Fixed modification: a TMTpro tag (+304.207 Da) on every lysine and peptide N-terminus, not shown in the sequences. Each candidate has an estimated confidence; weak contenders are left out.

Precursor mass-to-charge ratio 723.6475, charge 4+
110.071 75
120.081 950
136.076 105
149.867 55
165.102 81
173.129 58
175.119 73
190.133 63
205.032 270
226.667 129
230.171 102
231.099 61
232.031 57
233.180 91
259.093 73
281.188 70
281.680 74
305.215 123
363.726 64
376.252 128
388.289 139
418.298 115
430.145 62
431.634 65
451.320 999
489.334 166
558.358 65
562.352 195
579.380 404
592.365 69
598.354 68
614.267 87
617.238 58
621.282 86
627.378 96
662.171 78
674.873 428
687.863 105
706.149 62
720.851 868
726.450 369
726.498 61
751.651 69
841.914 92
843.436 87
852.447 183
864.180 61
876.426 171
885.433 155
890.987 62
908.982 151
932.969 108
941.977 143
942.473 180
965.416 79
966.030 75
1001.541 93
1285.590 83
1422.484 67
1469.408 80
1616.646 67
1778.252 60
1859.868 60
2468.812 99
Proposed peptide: ISSPTETERC[Dioxidation]IESLIAVFQK
Assignment confidence: very low
Peak assignments: imm F (120.081); TE internal (231.099); y_2-NH3(2+) (281.680); tag ion (305.215); y_3(2+) (363.726); b_1 (418.298); y_1 (451.320); y_2-NH3 (562.352); y_2 (579.380); b_3 (592.365); b_10(2+) (720.851); y_3 (726.450); b_12(2+) (841.914); b_13-H2O(2+) (876.426); b_13(2+) (885.433); b_14-H2O(2+) (932.969); b_14(2+) (941.977); b_14(2+)+i (942.473)

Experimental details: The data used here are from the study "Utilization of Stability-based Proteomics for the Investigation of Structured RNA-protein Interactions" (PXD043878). The sample comes from Homo sapiens. The sample: strain: LNCaP; material: nuclear lysate. The protease used was trypsin. Spectra were recorded on Orbitrap Exploris 480 using HCD fragmentation.